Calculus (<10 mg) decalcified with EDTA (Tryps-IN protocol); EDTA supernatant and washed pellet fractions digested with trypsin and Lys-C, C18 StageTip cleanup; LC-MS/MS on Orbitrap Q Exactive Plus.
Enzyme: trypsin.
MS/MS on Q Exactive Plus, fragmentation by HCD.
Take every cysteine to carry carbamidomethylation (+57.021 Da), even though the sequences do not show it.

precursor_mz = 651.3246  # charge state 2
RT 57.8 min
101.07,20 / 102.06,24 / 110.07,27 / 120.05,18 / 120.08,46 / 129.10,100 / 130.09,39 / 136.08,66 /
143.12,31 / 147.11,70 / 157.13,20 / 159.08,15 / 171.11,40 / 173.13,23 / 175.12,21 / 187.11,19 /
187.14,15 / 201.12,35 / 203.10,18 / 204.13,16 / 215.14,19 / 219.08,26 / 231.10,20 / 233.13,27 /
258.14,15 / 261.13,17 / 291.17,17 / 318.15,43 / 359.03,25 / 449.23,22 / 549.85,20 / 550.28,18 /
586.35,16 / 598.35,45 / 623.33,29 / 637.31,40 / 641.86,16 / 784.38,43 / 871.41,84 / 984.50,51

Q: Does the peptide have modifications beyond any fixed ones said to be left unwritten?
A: Yes. Reportable: oxidation on M3.

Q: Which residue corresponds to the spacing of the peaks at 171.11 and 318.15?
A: Difference 147.04, in line with methionine (M) with oxidation (residue mass 147.04).

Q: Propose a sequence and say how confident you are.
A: VAM(+15.99)LSFSTGTSGK [very high, 99%]

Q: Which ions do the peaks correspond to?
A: 120.08 imm. F | 129.10 y1-H2O | 130.09 y1-NH3 | 143.12 a2 | 147.11 y1 | 159.08 internal TG | 171.11 b2 | 173.13 internal LS-CO | 187.11 y2-NH3 | 201.12 internal LS | 204.13 y2 | 219.08 internal AM(+15.99) | 233.13 internal M(+15.99)L-CO | 261.13 internal M(+15.99)L | 291.17 y3 | 318.15 b3 | 449.23 y5 | 550.28 y6 | 637.31 y7 | 784.38 y8 | 871.41 y9 | 984.50 y10

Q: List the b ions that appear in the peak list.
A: b2 and b3.

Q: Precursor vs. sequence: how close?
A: The theoretical value, m/z 651.3239, yields a relative error of +1.0 ppm.

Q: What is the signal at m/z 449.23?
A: You are looking at y5 at m/z 449.23, which corresponds to the last 5 residues (GTSGK), charge 1+.